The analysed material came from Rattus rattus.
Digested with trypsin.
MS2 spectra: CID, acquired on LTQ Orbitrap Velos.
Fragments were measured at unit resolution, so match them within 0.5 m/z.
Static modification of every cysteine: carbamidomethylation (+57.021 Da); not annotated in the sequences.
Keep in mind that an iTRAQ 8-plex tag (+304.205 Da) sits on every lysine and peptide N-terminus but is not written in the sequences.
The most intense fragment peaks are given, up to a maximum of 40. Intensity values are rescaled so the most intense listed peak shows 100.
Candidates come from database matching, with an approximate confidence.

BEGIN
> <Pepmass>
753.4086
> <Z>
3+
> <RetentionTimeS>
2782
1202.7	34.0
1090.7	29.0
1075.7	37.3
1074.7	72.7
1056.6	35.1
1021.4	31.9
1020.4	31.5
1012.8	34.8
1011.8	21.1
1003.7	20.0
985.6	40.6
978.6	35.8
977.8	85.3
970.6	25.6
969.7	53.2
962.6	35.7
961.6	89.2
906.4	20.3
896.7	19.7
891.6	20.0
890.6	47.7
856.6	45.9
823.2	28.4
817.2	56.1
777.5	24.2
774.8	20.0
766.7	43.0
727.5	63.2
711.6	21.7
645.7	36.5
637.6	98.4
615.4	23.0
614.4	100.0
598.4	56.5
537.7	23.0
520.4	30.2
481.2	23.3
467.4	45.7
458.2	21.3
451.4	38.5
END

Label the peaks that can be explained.
y1+ 451.4
y2+ 614.4
y3+ 727.5
y4+ 856.6
y5+ 985.6
y6+ 1056.6
b5+ 777.5
b6+ 890.6
b7+ 961.6
b7++ 481.2
b8+ 1074.7
b8++ 537.7
b9+ 1202.7
b10++ 637.6
b12++ 766.7
b13++ 823.2
y2+ 13C 615.4
b6+ 13C 891.6
b7+ 13C 962.6
b8+ 13C 1075.7

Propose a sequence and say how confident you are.
GQATDIAIQAEEIM[+31.9898]K
Reliability: highly likely, 90%

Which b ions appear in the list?
b5, b6, b7, b8, b9, b10, b12 and b13.

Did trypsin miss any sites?
No missed sites.